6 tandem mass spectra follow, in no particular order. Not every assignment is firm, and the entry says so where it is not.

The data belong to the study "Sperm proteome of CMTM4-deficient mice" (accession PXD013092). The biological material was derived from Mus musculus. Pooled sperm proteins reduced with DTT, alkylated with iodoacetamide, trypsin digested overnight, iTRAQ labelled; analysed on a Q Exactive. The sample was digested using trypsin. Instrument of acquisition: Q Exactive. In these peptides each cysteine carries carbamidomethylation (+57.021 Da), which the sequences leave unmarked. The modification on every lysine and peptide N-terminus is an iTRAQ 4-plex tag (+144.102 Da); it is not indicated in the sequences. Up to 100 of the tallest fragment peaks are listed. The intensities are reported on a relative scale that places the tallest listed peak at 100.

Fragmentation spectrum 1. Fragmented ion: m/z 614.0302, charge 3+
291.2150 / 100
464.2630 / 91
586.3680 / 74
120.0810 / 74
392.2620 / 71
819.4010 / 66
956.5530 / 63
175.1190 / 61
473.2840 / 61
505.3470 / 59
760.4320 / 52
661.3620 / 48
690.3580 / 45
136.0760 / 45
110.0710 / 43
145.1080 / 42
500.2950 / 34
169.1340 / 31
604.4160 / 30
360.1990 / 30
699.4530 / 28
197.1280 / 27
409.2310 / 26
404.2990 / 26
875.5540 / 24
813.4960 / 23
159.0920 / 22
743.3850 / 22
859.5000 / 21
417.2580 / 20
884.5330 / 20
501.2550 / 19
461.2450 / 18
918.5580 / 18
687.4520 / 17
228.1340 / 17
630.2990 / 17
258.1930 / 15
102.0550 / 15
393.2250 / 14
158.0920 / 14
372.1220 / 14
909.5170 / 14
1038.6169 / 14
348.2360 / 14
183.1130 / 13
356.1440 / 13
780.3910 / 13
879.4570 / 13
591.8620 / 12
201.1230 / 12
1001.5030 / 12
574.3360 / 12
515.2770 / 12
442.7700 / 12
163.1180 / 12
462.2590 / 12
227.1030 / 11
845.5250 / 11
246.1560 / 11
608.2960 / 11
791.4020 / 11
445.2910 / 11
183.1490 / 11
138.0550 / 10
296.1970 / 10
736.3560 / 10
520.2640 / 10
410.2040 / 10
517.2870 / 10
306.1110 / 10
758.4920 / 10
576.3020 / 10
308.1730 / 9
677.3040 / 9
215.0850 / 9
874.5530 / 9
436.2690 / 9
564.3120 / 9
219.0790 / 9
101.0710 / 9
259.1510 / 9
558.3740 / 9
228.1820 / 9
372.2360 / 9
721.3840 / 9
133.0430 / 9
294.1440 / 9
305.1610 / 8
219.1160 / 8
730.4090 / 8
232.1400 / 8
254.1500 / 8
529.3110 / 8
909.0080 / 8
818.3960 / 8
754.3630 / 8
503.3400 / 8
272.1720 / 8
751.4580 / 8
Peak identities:
mz,ion
175.1190,y1
461.2450,y4
574.3360,y5
661.3620,y6
760.4320,y7
859.5000,y8
956.5530,y9
232.1400,b1
360.1990,b3
473.2840,b4
586.3680,b5
699.4530,b6
813.4960,b7
884.5330,b8
158.0920,y1-17
445.2910,a4
558.3740,a5
296.1970,internal-PVV
101.0710,imm(Q)
145.1080,tag ion
Top candidate: SGALLLNAPVVSITQGR
Confidence: 0.99
Share of listed intensity explained: 29%
Protein match: L-amino-acid oxidase (Il4i1, O09046)
Protein positions: 277-293

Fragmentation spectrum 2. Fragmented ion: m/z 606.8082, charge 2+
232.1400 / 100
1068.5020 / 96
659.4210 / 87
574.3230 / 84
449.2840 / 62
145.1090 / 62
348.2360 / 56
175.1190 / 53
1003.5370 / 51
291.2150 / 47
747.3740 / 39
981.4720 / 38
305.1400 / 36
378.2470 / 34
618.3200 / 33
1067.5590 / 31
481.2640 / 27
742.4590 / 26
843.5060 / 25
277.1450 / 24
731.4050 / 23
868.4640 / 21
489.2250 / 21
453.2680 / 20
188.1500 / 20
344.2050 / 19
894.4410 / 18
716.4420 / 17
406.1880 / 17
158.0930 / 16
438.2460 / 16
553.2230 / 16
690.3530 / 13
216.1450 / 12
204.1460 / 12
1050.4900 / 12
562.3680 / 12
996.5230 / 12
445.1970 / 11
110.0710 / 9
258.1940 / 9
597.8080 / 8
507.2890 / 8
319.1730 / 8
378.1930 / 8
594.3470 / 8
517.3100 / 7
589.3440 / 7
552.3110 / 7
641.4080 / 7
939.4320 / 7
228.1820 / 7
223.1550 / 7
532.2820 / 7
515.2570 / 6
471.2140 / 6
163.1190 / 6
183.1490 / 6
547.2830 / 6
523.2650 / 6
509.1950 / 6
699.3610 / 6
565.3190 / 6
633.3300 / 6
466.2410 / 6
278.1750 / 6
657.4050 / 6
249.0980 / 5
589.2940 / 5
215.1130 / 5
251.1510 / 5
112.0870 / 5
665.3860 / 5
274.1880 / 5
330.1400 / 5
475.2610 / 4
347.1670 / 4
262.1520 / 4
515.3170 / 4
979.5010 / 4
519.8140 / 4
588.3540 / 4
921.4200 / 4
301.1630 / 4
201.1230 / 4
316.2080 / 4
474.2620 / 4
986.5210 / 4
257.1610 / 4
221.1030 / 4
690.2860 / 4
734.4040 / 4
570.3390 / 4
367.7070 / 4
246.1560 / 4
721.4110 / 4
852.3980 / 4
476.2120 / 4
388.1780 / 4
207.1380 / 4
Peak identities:
mz,ion
175.1190,y1
274.1880,y2
475.2610,y5
532.2820,y6
633.3300,y7
690.3530,y8
747.3740,y9
894.4410,y10
981.4720,y11
232.1400,b1
319.1730,b2
466.2410,b3
523.2650,b4
852.3980,b9
939.4320,b10
158.0930,y1-17
257.1610,y2-17
515.2570,y6-17
301.1630,b2-18
921.4200,b10-18
204.1460,a1
438.2460,a3
597.8080,parent-18^2
112.0870,imm(R-17)
145.1090,tag ion
Top candidate: SSFGGTGGGSVR
Confidence: 0.99
Share of listed intensity explained: 27%
Protein match: Keratin, type I cytoskeletal 19 (Krt19, P19001)
Protein positions: 13-24

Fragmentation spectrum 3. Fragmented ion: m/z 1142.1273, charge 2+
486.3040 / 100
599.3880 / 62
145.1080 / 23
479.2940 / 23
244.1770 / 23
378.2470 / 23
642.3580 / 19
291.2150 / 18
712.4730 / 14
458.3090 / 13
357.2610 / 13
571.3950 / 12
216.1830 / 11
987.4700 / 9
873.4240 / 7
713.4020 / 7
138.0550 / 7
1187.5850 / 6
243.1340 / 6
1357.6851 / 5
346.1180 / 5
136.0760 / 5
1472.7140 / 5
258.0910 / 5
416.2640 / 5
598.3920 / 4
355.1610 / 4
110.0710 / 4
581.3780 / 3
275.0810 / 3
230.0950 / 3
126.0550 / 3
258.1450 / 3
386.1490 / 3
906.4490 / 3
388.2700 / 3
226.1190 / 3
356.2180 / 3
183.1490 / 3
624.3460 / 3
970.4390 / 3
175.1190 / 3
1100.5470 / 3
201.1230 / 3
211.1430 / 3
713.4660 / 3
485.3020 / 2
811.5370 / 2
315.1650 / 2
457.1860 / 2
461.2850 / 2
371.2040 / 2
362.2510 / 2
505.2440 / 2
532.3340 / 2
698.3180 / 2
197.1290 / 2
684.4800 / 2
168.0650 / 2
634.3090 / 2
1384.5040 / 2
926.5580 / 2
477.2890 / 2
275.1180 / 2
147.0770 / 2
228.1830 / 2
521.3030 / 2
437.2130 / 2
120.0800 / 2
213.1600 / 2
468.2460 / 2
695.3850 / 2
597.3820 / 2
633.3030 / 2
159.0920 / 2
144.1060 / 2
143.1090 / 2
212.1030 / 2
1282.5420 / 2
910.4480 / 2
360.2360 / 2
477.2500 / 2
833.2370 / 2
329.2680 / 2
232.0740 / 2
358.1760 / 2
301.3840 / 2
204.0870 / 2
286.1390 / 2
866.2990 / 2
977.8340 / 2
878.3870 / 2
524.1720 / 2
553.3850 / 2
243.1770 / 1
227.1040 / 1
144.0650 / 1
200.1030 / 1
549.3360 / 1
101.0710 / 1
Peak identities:
mz,ion
291.2150,y1
378.2470,y2
479.2940,y3
642.3580,y4
873.4240,y6
987.4700,y7
1100.5470,y8
1187.5850,y9
1357.6851,y11
1472.7140,y12
244.1770,b1
357.2610,b2
486.3040,b3
599.3880,b4
712.4730,b5
811.5370,b6
926.5580,b7
360.2360,y2-18
461.2850,y3-18
624.3460,y4-18
695.3850,y5-18
970.4390,y7-17
581.3780,b4-18
216.1830,a1
329.2680,a2
458.3090,a3
571.3950,a4
684.4800,a5
201.1230,internal-IS
213.1600,internal-IV
232.0740,internal-CA
243.1340,internal-LE
258.1450,internal-GIS
275.0810,internal-NC
286.1390,internal-N[Deamidated]GI
315.1650,internal-SIN
346.1180,internal-NCA
356.2180,internal-LEL
136.0760,imm(Y)
145.1080,tag ion
Top candidate: VLELIVN[Deamidated]GISINCAYTSK
Confidence: 0.90
Share of listed intensity explained: 76%
Protein match: Plasma membrane calcium-transporting ATPase 4 (Atp2b4, Q6Q477)
Protein positions: 501-518

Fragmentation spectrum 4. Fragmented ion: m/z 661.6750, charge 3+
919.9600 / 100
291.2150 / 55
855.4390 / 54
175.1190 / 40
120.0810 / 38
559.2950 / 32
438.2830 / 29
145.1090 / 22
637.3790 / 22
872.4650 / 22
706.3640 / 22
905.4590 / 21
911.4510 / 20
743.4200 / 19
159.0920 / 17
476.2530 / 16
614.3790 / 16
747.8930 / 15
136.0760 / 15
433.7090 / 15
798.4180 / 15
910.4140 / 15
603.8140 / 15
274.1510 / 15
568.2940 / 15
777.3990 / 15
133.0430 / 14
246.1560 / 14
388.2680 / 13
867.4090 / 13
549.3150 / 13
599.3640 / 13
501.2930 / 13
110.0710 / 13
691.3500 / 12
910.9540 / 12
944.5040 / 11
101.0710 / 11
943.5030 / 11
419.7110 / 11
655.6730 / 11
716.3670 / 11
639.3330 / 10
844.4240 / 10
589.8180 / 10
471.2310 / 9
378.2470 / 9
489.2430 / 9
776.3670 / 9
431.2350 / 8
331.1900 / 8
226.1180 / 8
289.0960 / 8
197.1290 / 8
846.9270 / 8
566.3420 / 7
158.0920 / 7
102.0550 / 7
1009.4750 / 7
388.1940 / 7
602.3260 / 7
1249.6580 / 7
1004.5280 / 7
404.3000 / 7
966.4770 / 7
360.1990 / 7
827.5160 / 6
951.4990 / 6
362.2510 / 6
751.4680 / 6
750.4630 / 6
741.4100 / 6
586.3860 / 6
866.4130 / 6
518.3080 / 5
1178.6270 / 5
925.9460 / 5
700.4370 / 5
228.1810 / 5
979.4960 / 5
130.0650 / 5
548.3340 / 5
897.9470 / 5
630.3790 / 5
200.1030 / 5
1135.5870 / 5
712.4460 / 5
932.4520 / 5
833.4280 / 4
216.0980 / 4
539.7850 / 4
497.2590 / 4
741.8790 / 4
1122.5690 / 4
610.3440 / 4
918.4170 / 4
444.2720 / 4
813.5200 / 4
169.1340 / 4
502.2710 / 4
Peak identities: none made
Top candidate: no peptide assigned

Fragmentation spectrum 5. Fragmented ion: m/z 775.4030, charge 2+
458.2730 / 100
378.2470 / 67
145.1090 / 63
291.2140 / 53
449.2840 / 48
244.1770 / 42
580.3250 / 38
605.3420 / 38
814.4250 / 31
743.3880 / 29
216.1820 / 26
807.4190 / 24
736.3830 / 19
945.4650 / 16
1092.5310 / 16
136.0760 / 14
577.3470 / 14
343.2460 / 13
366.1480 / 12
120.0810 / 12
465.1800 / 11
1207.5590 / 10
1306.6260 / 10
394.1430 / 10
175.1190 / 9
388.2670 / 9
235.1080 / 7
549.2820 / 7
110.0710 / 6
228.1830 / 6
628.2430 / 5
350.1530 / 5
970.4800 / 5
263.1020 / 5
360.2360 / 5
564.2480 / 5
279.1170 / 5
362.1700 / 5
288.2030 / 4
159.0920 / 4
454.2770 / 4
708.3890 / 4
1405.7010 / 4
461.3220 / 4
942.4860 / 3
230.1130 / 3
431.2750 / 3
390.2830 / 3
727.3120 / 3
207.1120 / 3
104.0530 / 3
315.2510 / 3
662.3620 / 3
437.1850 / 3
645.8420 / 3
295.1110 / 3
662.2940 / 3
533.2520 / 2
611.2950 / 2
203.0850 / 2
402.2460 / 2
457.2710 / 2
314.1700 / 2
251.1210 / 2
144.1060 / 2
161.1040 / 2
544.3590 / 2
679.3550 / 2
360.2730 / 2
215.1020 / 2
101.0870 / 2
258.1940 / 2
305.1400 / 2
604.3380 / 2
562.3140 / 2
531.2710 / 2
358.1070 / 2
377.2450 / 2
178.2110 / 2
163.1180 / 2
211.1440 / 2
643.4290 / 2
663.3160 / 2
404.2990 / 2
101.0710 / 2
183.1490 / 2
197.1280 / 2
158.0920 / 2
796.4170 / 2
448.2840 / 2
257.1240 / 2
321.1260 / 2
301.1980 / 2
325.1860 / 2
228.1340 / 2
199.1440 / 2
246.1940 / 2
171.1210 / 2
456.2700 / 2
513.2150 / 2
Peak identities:
mz,ion
291.2140,y1
378.2470,y2
449.2840,y3
580.3250,y4
743.3880,y5
814.4250,y6
945.4650,y7
1092.5310,y8
1207.5590,y9
1306.6260,y10
244.1770,b1
343.2460,b2
458.2730,b3
605.3420,b4
736.3830,b5
807.4190,b6
970.4800,b7
360.2360,y2-18
431.2750,y3-18
562.3140,y4-18
796.4170,y6-18
216.1820,a1
315.2510,a2
577.3470,a4
708.3890,a5
942.4860,a7
203.0850,internal-MA
207.1120,internal-AY-28
215.1020,internal-VD
235.1080,internal-AY
251.1210,internal-FM-28
263.1020,internal-DF
279.1170,internal-FM
295.1110,internal-YM
350.1530,internal-FMA
362.1700,internal-VDF
366.1480,internal-MAY
394.1430,internal-DFM
437.1850,internal-AYMA
465.1800,internal-DFMA
513.2150,internal-FMAY
104.0530,imm(M)
120.0810,imm(F)
136.0760,imm(Y)
145.1090,tag ion
Top candidate: VVDFMAYMASK
Confidence: 0.75

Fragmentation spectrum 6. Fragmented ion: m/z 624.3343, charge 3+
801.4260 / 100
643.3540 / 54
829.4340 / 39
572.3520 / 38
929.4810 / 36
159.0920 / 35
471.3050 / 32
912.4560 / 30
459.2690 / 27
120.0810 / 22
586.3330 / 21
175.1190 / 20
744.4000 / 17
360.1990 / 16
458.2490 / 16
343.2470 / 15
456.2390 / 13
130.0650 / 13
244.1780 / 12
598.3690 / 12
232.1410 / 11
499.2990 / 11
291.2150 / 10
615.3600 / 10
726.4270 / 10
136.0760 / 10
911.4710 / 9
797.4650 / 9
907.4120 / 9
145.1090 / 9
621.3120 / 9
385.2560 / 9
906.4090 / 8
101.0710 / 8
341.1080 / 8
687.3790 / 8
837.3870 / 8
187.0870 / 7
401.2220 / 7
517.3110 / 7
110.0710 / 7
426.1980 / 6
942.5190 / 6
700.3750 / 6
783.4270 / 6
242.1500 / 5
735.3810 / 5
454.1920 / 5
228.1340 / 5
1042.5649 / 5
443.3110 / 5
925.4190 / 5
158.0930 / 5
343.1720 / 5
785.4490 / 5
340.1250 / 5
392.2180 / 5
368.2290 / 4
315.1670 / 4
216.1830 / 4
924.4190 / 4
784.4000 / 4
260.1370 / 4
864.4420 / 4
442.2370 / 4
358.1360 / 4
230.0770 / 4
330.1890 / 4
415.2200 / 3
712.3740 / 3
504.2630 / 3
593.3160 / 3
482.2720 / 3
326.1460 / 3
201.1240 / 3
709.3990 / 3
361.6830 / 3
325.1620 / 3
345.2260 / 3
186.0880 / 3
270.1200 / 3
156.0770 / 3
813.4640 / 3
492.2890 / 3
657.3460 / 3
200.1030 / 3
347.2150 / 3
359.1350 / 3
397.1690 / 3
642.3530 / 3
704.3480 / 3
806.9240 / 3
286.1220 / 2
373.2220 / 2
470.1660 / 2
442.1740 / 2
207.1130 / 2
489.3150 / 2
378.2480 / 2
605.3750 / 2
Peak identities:
mz,ion
175.1190,y1
232.1410,y2
360.1990,y3
459.2690,y4
572.3520,y5
687.3790,y6
744.4000,y7
801.4260,y8
929.4810,y9
1042.5649,y10
244.1780,b1
343.2470,b2
471.3050,b3
586.3330,b4
643.3540,b5
829.4340,b6
942.5190,b7
158.0930,y1-17
343.1720,y3-17
442.2370,y4-17
784.4000,y8-17
911.4710,y9-18
912.4560,y9-17
456.2390,y9-18^2
216.1830,a1
443.3110,a3
615.3600,a5
186.0880,internal-QG
228.1340,internal-VQ
230.0770,internal-GGD
242.1500,internal-IQ
358.1360,internal-QGGD
359.1350,internal-N[Deamidated]GW
101.0710,imm(Q)
159.0920,imm(W)
145.1090,tag ion
Top candidate: VVQN[Deamidated]GWIQGGDIVQGR
Confidence: 0.99
Share of listed intensity explained: 64%
Protein match: Probable inactive peptidyl-prolyl cis-trans isomerase-like 6 (Ppil6, Q9D6D8)
Protein positions: 203-218